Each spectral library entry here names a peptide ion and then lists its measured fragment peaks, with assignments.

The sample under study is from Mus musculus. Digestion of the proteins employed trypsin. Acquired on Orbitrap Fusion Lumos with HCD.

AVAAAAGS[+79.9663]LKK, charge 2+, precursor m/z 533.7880
[
{798.49, 175} y9-98
{727.45, 62} y8-98
{689.36, 73}
{686.87, 293}
{677.87, 478}
{656.41, 104} y7-98
{655.35, 62}
{628.35, 77}
{622.33, 95}
{620.35, 85}
{613.83, 164}
{601.29, 83}
{599.82, 138}
{596.30, 79}
{585.37, 85} y6-98
{572.34, 64}
{506.78, 83}
{501.62, 94}
{501.28, 289}
{500.95, 430}
{495.28, 185}
{494.94, 164}
{484.80, 64} prec-98^2
{461.25, 69}
{399.74, 85} y9-98^2
{360.12, 63}
{253.09, 93}
{242.15, 90} b3
{240.13, 83}
{201.12, 191}
{195.08, 65}
{175.12, 105}
{171.11, 174} b2
{167.08, 85}
{147.11, 279} y1
{143.12, 156} a2
{130.09, 163} y1-17
{129.10, 999} y1-18
{110.07, 224}
{102.05, 67}
]
Est. probability: 0.99